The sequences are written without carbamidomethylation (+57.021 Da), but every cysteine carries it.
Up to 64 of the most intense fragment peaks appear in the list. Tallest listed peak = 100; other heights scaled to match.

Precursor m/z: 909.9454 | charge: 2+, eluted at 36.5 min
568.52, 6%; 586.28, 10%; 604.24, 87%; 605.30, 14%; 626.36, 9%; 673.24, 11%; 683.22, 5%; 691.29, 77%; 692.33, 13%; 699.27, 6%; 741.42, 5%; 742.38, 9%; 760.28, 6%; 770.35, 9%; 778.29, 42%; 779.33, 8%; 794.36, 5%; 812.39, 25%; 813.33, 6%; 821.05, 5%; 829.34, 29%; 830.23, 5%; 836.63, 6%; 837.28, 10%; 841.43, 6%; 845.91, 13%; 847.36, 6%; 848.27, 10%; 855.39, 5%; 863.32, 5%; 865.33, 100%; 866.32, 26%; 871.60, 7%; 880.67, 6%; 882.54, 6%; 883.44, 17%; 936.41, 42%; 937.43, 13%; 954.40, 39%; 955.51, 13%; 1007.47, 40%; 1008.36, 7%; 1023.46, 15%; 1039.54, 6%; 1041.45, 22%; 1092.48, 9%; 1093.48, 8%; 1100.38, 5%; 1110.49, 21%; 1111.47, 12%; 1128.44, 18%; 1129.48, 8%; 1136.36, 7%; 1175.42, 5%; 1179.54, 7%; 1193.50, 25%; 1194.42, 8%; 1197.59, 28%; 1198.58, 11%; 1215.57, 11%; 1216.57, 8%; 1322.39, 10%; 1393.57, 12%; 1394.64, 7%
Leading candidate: AAAIVAEGEAASSSPSGTSR - 0.99
Error: +0.4 ppm
Intensity explained: 83%
Backbone bonds with an ion: 9 of 19
Species: Trypanosoma cruzi
Residues the ladder does not order: A1-V5, A6-E7, P15-R20
Annotated peaks:
- y9, 865.33
- y6, 604.24
- y7, 691.29
- y10, 936.41
- y8, 778.29
- y11, 1007.47
- b11, 954.40
- b14-H2O, 1197.59
- y9 iso1, 866.32
- b9, 812.39
- y13, 1193.50
- b12, 1041.45
- b13-H2O, 1110.49
- b13, 1128.44
- b10, 883.44
- b12-H2O, 1023.46
- y6 iso1, 605.30
- y10 iso1, 937.43
- b11 iso1, 955.51
- y7 iso1, 692.33
- y15, 1393.57
- b13-H2O iso1, 1111.47
- b14-H2O iso1, 1198.58
- b14, 1215.57
- y7-H2O, 673.24
- y6-H2O, 586.28
- y9-NH3, 848.27
- b7, 626.36
- b13 iso1, 1129.48
- y13 iso1, 1194.42
- b14 iso1, 1216.57
- y8 iso1, 779.33
- y11 iso1, 1008.36
- y12, 1136.36
- y15 iso1, 1394.64
- y8-H2O, 760.28
- y9-H2O, 847.36
- b9 iso1, 813.33
- a10, 855.39
- b9-H2O, 794.36
- b8, 683.22
- y13-H2O, 1175.42

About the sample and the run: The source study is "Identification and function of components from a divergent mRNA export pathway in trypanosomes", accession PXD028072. The sample derives from Trypanosoma cruzi Dm28c. Recorded for this sample: strain: Dm28c; genotype: wild type. Proteins were subjected to digestion with trypsin. The measurements were made on LTQ Orbitrap XL ETD. Low-resolution MS/MS; allow 0.5 m/z on fragment masses.